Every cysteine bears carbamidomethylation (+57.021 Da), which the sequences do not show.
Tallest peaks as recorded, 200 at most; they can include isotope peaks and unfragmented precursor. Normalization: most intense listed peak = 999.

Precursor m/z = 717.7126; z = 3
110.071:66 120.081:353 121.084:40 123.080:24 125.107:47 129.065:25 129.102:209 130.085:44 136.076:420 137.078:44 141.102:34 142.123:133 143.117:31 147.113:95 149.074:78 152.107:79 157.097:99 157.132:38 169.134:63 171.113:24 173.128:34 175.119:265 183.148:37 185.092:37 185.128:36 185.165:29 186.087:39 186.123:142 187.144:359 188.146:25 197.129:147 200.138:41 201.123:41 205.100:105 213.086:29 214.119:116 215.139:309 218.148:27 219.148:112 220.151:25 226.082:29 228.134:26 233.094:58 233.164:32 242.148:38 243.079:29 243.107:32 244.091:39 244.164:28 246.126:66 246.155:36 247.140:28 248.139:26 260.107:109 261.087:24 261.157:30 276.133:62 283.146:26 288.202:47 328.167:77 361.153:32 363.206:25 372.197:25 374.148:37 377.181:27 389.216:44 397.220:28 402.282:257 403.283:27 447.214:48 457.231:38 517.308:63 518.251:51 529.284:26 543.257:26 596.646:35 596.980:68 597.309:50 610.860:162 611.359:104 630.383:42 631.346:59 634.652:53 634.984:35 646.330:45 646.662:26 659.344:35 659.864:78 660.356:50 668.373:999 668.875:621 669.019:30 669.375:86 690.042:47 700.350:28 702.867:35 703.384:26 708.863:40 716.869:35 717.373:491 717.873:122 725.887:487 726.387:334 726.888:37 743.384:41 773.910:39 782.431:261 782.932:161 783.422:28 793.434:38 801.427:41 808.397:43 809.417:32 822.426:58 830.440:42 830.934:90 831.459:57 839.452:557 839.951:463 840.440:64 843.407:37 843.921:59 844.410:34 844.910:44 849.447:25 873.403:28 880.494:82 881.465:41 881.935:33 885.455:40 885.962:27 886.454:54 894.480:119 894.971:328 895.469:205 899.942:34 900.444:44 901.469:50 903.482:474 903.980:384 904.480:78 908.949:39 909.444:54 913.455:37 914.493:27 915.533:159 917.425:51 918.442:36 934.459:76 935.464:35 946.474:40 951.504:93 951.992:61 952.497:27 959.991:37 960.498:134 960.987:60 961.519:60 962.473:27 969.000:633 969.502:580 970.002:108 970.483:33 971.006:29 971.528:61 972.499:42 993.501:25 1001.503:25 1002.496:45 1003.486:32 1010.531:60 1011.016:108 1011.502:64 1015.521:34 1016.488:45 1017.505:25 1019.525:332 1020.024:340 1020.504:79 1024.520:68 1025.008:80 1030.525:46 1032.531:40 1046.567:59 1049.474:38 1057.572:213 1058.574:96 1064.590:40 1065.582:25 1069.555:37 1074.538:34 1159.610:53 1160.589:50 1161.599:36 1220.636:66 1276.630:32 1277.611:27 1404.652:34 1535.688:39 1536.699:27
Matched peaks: 668.373 is y11 2+, 969.000 is y16 2+, 668.875 is y11 2+ isotope, 969.502 is y16 2+ isotope, 839.452 is y14 2+, 725.887 is y12 2+, 903.482 is y15 2+, 839.951 is y14 2+ isotope, 136.076 is Imm-Y, 903.980 is y15 2+ isotope, 187.144 is a2, 1020.024 is y17 2+ isotope, 726.387 is y12 2+ isotope, 1019.525 is y17 2+, 894.971 is y15-NH3 2+, 215.139 is b2, 175.119 is y1, 782.431 is y13 2+, 402.282 is y3, 895.469 is y15-NH3 2+ isotope, 610.860 is y10 2+, 782.932 is y13 2+ isotope, 197.129 is b2-H2O, 894.480 is y15-H2O 2+, 260.107 is int. MQ, 1011.016 is y17-NH3 2+, 970.002 is y16 2+ 2nd isotope, 205.100 is int. TM-CO, 611.359 is y10 2+ isotope, 830.934 is y14-NH3 2+, 669.375 is y11 2+ 2nd isotope, 880.494 is y7, 904.480 is y15 2+ 2nd isotope, 659.864 is y11-NH3 2+, 328.167 is b3-H2O, 517.308 is y4, 233.094 is int. TM, 137.078 is Imm-Y isotope, 830.440 is y14-H2O 2+, 200.138 is int. NL-CO, 773.910 is y13-NH3 2+, 157.132 is int. LA-CO, 726.888 is y12 2+ 2nd isotope, 959.991 is y16-H2O 2+, 374.148 is int. MQN, 185.128 is int. LA, 243.107 is int. QN, 361.153 is int. TMQ, 403.283 is y3 isotope, 228.134 is int. NL, 188.146 is a2 isotope
Assignment: ITMQNLN(deam)DRLASYLDKVR
Confidence in the match: 0.50
Lower-ranked matches: LTMQNLN(deam)DRLASYLDKVR (0.50)
These differ only by I and L, which have the same mass.

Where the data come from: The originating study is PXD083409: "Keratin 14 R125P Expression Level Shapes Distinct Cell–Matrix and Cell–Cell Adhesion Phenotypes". Organism: Homo sapiens. Sample details: material: integrin adhesion complexes from keratinocytes; time: 72 h culture; extract: DTBP-crosslinked integrin adhesion complex isolation, in-gel trypsin digestion. The proteins had been digested by trypsin. Spectra from Q Exactive HF.